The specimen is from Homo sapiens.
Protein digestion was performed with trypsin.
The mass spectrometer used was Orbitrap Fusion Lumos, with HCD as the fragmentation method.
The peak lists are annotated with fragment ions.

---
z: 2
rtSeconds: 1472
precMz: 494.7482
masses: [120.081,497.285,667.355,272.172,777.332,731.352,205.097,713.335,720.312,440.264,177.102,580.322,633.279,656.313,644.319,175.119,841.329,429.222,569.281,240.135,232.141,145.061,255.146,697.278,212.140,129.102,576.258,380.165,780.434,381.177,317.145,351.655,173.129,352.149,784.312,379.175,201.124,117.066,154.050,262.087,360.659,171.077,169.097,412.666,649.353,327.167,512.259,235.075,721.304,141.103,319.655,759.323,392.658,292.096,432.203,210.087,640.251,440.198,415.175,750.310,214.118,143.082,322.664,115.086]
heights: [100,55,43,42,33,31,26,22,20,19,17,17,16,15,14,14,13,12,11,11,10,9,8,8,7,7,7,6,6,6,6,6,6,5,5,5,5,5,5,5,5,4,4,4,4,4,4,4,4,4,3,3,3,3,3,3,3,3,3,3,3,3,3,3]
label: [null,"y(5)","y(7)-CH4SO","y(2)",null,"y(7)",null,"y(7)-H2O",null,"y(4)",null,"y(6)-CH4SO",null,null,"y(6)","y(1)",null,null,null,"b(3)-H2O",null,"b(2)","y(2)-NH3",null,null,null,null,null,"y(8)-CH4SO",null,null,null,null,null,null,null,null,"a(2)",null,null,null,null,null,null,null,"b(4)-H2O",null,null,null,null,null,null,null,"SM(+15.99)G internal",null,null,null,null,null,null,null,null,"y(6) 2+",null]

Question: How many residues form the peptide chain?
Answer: Residue count: 10.

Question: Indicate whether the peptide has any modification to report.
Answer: Yes, oxidation on M5.

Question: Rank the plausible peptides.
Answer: GSLSM(+15.99)GPAPR
ID confidence: very high, 99%

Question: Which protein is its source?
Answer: RAS protein activator like-3 (RASAL3, Q86YV0), residues 840 to 849.